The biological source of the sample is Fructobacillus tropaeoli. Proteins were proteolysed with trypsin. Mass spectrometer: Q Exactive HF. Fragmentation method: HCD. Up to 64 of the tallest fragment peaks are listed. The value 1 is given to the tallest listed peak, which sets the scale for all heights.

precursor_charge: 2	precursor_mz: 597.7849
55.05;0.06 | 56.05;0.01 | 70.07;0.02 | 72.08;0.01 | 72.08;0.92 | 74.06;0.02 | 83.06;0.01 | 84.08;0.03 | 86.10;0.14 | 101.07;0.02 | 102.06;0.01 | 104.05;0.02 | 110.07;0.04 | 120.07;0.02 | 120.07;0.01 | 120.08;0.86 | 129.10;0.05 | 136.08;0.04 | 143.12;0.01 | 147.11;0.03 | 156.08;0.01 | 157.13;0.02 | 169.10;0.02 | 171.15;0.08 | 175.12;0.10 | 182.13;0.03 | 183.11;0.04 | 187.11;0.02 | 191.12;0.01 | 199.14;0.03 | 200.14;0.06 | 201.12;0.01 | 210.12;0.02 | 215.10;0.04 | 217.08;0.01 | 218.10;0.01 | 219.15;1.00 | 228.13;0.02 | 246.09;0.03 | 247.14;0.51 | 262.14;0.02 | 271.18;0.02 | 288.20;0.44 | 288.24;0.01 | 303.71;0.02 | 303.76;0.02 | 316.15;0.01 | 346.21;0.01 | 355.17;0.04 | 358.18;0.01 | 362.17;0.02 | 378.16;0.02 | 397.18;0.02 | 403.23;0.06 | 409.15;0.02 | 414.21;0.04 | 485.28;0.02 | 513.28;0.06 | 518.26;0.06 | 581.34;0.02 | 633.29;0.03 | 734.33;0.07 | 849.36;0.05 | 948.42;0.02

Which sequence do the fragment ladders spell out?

The neutral mass calculated from the precursor m/z 597.7849 and charge 2+ is 1193.555 Da.

y series (read from the C-terminus; start 19.018, water plus a proton):
y1 175.12: +156.10 = R
y2 288.20: +113.08 = L/I
y3 403.23: +115.03 = D
y4 518.26: +115.03 = D
y5 633.29: +115.03 = D
y6 734.33: +101.04 = T
y7 849.36: +115.03 = D
y8 948.42: +99.06 = V
How far from the last y ion to MH+? 246.14 = a gap, perhaps F + V

b ions in order from the N-terminus, measured from a proton (1.007):
b2 247.14: +246.13 = a gap, perhaps F + V
b3 346.21: +99.07 = V

Sequence with mass gaps: <gap 246.13>VDTDDDLR. Read L as L or I.

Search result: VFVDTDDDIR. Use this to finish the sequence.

246.13 = VF (calculated 246.137)
Total: 1193.556 Da calculated, 1193.555 Da from the precursor.

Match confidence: 99%
Peak assignments: 175.12 -> y1; 288.20 -> y2; 403.23 -> y3; 518.26 -> y4; 633.29 -> y5; 734.33 -> y6; 849.36 -> y7; 948.42 -> y8; 247.14 -> b2; 346.21 -> b3; 271.18 -> y2-NH3; 219.15 -> a2; 187.11 -> internal VD-CO; 215.10 -> internal VD; 217.08 -> internal DT; 316.15 -> internal VDT; 362.17 -> internal FVD; 72.08 -> Imm-V; 74.06 -> Imm-T; 86.10 -> Imm-L/I; 120.08 -> Imm-F